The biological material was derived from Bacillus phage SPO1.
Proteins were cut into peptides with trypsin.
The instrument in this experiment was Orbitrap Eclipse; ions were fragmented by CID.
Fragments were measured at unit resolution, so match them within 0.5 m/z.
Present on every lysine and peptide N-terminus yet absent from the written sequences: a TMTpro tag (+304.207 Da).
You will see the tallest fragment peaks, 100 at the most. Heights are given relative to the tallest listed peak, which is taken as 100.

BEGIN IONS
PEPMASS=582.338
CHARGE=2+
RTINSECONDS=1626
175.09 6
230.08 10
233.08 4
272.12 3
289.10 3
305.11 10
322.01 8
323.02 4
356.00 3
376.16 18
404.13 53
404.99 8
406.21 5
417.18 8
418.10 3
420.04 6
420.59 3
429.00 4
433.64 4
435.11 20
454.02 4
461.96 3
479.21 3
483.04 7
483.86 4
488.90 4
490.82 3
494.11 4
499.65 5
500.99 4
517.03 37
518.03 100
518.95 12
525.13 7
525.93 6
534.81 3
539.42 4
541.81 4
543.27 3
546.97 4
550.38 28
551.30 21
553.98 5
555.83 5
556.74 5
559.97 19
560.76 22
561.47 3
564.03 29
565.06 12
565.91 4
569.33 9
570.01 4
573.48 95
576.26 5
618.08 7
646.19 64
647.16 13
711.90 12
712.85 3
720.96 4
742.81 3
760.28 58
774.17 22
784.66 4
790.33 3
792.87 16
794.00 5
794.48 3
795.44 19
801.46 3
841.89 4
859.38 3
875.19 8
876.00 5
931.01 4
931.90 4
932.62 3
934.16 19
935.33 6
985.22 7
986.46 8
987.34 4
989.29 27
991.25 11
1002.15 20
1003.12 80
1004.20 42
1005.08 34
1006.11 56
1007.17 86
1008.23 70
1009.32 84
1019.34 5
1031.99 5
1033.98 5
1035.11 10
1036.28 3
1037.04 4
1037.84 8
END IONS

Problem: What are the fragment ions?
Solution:
289.10 y2 +NR
518.03 y4 +QT
760.28 y6 +IE
404.13 b1 +V
517.03 b2 +I
646.19 b3 +E
774.17 b4 +Q
875.19 b5 +T
989.29 b6 +N
500.99 y4-NH3
376.16 a1
573.48 prec-H2O++
404.99 b1 iso1
518.95 y4 iso1
876.00 b5 iso1

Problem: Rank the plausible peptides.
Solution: VIEQTNR, probability 0.95

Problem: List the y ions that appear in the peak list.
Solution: y2, y4 and y6.

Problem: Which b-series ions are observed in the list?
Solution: b1, b2, b3, b4, b5 and b6.